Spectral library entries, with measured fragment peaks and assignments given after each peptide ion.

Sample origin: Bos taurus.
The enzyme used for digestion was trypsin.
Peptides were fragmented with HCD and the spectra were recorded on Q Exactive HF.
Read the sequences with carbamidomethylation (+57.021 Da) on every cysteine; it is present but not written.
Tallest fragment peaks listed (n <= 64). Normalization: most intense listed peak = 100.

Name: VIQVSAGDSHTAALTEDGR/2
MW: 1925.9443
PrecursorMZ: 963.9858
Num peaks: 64
129.101 19
175.118 23 y1
185.164 19 a2
213.160 16 b2
226.156 20
227.488 20
232.141 26 y2
244.166 100
272.123 24
321.064 16
341.219 45 b3
392.103 18
401.164 17
416.209 18
472.200 18
487.247 19
499.284 15
514.249 17
563.313 18
579.274 20 y11^2+
585.283 19
598.278 18
616.292 23
687.342 27
744.335 16 y15^2+
761.359 24
763.395 25
779.354 23
800.419 43
829.393 24
829.890 65
832.406 23 y8
834.429 19
841.856 36
849.392 26 y17-17^2+
850.397 40
857.900 19 y17^2+
858.410 29
892.434 19
914.921 35
918.452 18
933.465 30 y9
935.481 38
936.470 16
945.467 60
954.442 36
954.929 46
1043.516 16
1070.519 19 y10
1074.497 20
1107.501 16
1157.551 25 y11
1329.599 35 y13
1350.649 16
1400.657 24 y14
1487.667 59 y15
1488.692 28
1560.706 21
1561.712 38
1568.621 20
1569.606 41
1586.743 23 y16
1682.692 16
1715.767 18
Confidence: confident, 99%

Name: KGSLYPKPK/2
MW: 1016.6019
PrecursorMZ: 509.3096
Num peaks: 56
110.071 8
126.055 4
129.102 36 y1-18
130.085 3 y1-17
136.075 3 imm Y
144.979 2
147.112 9 y1
167.117 2
175.119 6
195.114 5
195.214 2
205.745 2
226.128 2
226.155 100 y2-18
227.104 4
227.488 6
244.165 76 y2
255.335 3
282.796 2
323.207 19 internal-PKP
324.206 3
337.186 2
348.205 3
353.154 2
355.196 5
362.677 3
372.255 2 y3
383.190 2
387.727 7 b7^2+
395.216 4
412.254 7
436.256 7 b8^2+
445.260 3 y8^2+
452.246 13
460.233 3
460.778 18
469.312 26 y4
488.925 3
493.605 4
494.953 3
500.301 19 p-18^2+
521.304 4 a5
549.303 27 b5
567.324 4
580.344 5
598.358 3
639.306 5
646.352 3 b6
663.372 3
677.393 18
695.405 79
724.357 3
774.449 57 b7
823.497 14
889.516 8 y8
920.554 33
Confidence: fairly confident, 95%